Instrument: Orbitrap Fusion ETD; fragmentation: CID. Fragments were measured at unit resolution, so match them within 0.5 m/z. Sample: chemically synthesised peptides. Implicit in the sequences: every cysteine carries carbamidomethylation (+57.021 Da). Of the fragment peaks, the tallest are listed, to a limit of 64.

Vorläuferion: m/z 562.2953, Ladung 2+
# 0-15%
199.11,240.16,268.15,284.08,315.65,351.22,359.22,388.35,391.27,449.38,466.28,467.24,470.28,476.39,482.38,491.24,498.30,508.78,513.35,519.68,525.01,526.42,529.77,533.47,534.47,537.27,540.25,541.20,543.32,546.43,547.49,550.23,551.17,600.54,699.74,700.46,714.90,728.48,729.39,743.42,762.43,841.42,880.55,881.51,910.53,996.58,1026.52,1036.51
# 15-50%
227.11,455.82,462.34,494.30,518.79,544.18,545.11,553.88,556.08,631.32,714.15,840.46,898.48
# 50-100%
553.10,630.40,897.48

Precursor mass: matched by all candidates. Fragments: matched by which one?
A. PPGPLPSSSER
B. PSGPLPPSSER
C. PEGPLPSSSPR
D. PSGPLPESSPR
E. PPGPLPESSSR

Candidate C: PEGPLPSSSPR.

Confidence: confident
What each peak is: a(2) (199.11), b(2) (227.11), b(3) (284.08), y(6)(2+) (315.65), y(3) (359.22), y(9)(2+) (449.38), a(5) (466.28), b(5) (494.30), prec-18(2+) (553.10), y(6) (630.40), y(6) isotope (631.32), y(7) (743.42), y(8) (840.46), y(8) isotope (841.42), y(9)-17 (880.55), y(9)-17 isotope (881.51), y(9) (897.48), y(9) isotope (898.48), y(10) (1026.52)